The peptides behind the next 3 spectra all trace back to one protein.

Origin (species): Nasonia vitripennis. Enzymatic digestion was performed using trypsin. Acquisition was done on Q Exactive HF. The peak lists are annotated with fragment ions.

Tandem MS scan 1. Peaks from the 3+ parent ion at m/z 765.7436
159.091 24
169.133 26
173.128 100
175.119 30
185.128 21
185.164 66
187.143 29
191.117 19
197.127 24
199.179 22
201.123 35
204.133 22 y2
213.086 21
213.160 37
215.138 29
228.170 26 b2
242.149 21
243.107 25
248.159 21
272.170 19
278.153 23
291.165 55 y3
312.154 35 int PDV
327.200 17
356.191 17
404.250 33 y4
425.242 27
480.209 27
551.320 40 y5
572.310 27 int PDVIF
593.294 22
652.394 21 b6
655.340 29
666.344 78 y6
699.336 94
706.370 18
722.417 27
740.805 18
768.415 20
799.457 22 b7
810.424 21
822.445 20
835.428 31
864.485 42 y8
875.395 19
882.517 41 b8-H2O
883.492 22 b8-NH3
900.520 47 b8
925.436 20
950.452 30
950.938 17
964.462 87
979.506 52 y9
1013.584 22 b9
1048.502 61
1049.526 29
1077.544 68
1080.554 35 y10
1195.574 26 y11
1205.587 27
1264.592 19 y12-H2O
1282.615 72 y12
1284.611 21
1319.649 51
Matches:
#1 VKPDVIFTISDTDVVDFISGK - 99%

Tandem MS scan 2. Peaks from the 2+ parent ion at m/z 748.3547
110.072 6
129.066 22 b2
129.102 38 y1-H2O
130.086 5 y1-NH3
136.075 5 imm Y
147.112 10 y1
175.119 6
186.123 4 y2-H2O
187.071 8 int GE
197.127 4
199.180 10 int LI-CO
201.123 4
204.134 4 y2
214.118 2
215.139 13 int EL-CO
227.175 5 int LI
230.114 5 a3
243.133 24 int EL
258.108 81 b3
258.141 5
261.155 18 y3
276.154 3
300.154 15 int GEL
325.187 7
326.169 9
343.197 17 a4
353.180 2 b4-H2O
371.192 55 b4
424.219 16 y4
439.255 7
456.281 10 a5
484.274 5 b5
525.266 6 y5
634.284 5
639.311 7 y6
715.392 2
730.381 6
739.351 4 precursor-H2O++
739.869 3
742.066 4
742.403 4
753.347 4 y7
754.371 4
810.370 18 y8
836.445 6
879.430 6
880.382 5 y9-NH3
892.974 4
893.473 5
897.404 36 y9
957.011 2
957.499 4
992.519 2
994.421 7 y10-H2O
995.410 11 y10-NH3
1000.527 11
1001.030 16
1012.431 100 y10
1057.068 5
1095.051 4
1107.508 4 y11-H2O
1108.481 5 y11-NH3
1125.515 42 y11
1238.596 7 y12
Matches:
#1 AGELIDSGNNTYGGK - 99%

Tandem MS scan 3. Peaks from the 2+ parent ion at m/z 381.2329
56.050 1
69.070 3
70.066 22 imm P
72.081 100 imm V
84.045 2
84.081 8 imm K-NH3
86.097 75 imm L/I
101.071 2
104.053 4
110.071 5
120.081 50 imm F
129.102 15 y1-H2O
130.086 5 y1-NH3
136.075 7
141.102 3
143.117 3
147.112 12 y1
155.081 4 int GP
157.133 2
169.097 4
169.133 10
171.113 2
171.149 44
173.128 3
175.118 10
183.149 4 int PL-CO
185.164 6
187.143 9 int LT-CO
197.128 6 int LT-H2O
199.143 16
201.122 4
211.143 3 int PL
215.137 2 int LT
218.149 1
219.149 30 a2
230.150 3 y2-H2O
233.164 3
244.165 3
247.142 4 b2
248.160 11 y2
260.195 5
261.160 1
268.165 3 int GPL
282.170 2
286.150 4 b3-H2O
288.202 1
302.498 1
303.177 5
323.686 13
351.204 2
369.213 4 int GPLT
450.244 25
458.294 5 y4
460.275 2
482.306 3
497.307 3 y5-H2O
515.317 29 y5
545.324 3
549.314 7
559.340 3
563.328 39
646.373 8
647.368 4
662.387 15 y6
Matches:
#1 VFGPLTK - 99%

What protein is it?
Sterol carrier protein 2 (A0A7M7G887).

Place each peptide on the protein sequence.
VFGPLTK (207-213), AGELIDSGNNTYGGK (319-333), VKPDVIFTISDTDVVDFISGK (486-506).

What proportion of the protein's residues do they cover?
Covered: 43 of 548 residues = 8%.